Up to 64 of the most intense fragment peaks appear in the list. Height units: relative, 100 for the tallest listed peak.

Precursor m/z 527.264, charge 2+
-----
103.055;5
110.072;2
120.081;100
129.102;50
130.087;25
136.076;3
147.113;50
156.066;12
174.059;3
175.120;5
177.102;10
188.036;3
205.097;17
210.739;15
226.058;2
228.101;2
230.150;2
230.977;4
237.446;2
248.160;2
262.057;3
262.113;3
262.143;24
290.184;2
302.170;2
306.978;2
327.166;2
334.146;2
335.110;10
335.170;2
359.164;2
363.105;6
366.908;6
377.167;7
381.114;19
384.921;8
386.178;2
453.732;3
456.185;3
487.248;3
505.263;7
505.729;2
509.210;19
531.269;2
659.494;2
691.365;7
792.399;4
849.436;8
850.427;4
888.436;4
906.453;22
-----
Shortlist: {"FGGTSVKDDK": "99%"}
Formula: C45H72N12O17
Intensity explained: 68%
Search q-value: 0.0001
Protein: Aspartokinase 1 (dapG, Q04795)
Residues: 8-17
Taxon: Bacillus subtilis
Observed mass: 1052.513 Da
Order not fixed by the main ion series: G3-T4, S5-V6
Assigned peaks: 147.113: y1 | 262.143: y2 | 377.167: y3 | 505.263: y4 | 691.365: y6 | 849.436: y8 | 906.453: y9 | 453.732: y9^2 | 205.097: b2 | 792.399: b8 | 129.102: y1-H2O | 130.087: y1-NH3 | 487.248: y4-H2O | 888.436: y9-H2O | 177.102: a2 | 120.081: imm(F)

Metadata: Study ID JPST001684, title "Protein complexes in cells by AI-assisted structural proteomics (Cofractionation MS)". The biological source of the sample is Bacillus subtilis subsp. subtilis str. 168. The proteins had been digested by trypsin. The instrument used was Q Exactive.